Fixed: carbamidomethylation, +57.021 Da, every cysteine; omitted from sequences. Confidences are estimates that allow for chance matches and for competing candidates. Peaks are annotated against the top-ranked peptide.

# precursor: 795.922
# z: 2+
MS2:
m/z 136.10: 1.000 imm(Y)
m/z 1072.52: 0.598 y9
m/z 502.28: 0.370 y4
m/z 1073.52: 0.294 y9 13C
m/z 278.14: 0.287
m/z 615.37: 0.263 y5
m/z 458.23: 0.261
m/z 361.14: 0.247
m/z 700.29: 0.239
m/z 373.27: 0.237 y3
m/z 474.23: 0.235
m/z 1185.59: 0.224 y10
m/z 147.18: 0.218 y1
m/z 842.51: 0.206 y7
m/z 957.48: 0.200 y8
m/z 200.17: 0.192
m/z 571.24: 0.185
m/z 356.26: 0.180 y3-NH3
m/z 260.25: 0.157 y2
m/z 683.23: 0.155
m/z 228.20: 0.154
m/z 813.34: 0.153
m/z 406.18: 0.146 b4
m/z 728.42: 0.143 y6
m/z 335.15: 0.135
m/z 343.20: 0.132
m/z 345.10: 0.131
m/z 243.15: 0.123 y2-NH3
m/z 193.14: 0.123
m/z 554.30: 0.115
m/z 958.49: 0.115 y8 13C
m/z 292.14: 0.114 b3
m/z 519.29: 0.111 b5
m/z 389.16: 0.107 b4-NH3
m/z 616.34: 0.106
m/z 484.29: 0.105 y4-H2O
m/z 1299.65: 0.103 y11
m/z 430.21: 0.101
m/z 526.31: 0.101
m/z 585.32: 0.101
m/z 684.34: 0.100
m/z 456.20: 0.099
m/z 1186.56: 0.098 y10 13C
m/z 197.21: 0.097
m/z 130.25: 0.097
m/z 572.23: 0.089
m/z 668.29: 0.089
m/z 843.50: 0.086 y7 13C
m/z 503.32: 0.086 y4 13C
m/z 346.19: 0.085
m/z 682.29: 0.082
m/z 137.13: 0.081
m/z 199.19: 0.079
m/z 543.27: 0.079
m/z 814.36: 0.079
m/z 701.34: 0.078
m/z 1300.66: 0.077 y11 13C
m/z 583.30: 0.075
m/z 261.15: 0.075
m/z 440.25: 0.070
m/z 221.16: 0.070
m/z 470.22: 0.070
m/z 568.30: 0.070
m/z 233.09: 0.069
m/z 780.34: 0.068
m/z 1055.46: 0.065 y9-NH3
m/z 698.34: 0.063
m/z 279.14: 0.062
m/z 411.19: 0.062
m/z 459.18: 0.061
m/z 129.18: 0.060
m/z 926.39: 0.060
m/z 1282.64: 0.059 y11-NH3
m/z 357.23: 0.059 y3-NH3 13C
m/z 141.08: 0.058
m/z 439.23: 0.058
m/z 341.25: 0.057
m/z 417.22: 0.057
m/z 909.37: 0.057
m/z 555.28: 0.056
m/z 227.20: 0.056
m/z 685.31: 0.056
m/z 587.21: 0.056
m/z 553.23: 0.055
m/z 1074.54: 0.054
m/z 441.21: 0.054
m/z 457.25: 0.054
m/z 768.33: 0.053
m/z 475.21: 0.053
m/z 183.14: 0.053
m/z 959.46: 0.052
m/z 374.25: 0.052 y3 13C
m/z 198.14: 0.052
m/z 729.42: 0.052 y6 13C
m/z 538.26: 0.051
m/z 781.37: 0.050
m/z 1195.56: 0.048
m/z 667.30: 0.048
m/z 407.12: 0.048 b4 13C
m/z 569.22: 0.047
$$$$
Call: AGYNLDDNLLELIK (prob. 0.99)
Modifications: none; Chemical formula: C71H115N17O24; Cleavages seen: 11 of 13; From protein: MscS Mechanosensitive ion channel (Tery_4761, Q10VK9); Position in protein: 79-92; Organism: Trichodesmium erythraeum; Order not shown by the fragments: A1-Y3

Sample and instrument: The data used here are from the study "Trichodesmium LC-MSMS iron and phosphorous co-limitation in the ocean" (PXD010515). The sample was obtained from Trichodesmium erythraeum IMS101. Cleaved with trypsin. The instrument was Orbitrap Fusion. Fragment m/z values are accurate only to about 0.5.